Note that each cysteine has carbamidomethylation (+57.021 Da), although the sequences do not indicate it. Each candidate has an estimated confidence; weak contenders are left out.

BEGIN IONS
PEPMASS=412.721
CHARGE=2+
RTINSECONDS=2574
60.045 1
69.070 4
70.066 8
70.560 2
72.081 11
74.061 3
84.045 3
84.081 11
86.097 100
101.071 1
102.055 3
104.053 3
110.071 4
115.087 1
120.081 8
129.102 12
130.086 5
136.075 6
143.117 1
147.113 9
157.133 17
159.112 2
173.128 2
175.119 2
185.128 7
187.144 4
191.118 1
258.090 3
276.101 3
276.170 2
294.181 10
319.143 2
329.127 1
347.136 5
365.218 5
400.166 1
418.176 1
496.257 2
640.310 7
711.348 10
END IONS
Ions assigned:
y1: 147.113
y2: 294.181
y3: 365.218
y4: 496.257
y6: 640.310
y7: 711.348
b2: 185.128
y1-H2O: 129.102
y1-NH3: 130.086
y2-H2O: 276.170
a2: 157.133
GSM-H2O internal: 258.090
GSM internal: 276.101
AGSM internal: 347.136
Imm-S: 60.045
Imm-K-NH3: 84.081
Imm-L/I: 86.097
Imm-M: 104.053
Imm-F: 120.081
What it could be:
  IAGSMAFK: 65%
  LAGSMAFK: 35%
These differ only by I and L, which have the same mass.
Neutral mass: 823.427 Da

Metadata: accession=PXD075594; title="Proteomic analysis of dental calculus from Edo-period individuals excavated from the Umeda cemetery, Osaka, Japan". Sample details: organism: Homo sapiens; material: dental calculus (archaeological). Cleavage enzyme: trypsin. Instrument = Q Exactive Plus; fragmentation = HCD.